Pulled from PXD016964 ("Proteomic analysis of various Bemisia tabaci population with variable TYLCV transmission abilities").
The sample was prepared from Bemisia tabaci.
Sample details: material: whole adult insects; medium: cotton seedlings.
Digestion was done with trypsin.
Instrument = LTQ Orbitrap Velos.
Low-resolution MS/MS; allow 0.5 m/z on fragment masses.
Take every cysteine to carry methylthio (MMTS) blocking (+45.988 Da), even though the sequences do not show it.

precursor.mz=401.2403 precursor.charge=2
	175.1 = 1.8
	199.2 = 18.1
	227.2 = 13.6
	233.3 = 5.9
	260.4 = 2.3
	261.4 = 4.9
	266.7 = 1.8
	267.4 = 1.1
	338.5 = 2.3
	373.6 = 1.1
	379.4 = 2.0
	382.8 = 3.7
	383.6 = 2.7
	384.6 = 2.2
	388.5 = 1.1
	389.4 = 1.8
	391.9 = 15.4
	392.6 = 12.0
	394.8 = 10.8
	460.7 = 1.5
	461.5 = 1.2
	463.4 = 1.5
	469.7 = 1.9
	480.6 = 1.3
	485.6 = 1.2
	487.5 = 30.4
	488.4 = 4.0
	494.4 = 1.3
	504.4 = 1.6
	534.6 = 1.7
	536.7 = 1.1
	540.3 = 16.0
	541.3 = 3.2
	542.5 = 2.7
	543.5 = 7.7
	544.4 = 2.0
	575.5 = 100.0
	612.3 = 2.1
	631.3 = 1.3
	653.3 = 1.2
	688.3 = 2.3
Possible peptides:
- LIADEIK (prob. 90%)
- ILADELK (prob. 5%)
The sequence fits with Ile and with Leu.
Mods: none
Molecular formula: C36H64N8O12
Error: +2.1 ppm
Matched intensity: 50%
Cleavages seen: 2 of 6
Precursor neutral mass: 800.466 Da
Assignments for the first candidate: 260.4: y2, 575.5: y5, 227.2: b2, 199.2: a2, 392.6: precursor-H2O^2